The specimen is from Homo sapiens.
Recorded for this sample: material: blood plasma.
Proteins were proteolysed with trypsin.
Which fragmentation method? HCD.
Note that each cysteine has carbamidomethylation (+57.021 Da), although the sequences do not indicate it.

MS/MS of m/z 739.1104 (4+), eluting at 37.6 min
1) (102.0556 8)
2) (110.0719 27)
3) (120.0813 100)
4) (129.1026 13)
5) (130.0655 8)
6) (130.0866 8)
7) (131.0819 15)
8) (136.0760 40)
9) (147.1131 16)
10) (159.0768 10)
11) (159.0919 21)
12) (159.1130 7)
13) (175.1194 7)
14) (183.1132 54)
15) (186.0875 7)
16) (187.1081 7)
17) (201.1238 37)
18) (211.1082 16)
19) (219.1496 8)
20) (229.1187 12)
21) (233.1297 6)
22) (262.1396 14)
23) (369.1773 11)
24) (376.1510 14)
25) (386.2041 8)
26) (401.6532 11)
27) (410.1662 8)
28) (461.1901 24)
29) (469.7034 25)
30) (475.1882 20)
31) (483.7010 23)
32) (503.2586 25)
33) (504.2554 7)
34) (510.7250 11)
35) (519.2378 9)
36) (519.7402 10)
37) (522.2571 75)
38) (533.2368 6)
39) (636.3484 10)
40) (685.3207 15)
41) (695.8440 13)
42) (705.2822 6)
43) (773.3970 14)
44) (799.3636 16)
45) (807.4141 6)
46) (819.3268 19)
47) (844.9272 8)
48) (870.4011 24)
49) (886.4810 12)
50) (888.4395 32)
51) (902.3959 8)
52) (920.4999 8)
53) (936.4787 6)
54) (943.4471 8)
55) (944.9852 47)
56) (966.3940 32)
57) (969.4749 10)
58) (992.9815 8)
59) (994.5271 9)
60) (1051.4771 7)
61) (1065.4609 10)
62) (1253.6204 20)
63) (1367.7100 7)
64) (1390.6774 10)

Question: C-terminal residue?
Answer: That is lysine (K).

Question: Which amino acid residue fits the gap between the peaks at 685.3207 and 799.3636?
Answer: Delta = 114.0429; match: asparagine (N) (residue mass 114.0429).

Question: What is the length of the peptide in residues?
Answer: The peptide is 26 residues long.

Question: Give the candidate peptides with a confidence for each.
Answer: WM[+15.9949]HSFNFVLSANLHGGAVVANYPYDK 99%

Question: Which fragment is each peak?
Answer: 120.0813 Imm-F, 522.2571 y4, 183.1132 internal LS-H2O, 944.9852 y18++, 136.0760 Imm-Y, 201.1238 internal LS, 966.3940 b7, 888.4395 y17++, 110.0719 Imm-H, 870.4011 y7, 483.7010 b7++, 159.0919 Imm-W, 1253.6204 y12, 475.1882 b7-NH3++, 819.3268 b6, 799.3636 y6, 147.1131 y1, 685.3207 y5, 131.0819 internal SA-CO, 262.1396 y2, 376.1510 internal PYD, 695.8440 y13++, 129.1026 y1-H2O, 401.6532 b6-NH3++, 1065.4609 b8, 159.0768 internal SA, 969.4749 y8, 1390.6774 y13, 994.5271 y19++, 943.4471 b17++, 410.1662 b6++, 386.2041 internal LSAN, 844.9272 y16++, 130.0866 y1-NH3, 992.9815 b18++, 902.3959 b7-CH4SO, 186.0875 internal AN, 936.4787 y18-NH3++, 533.2368 b8++, 705.2822 b5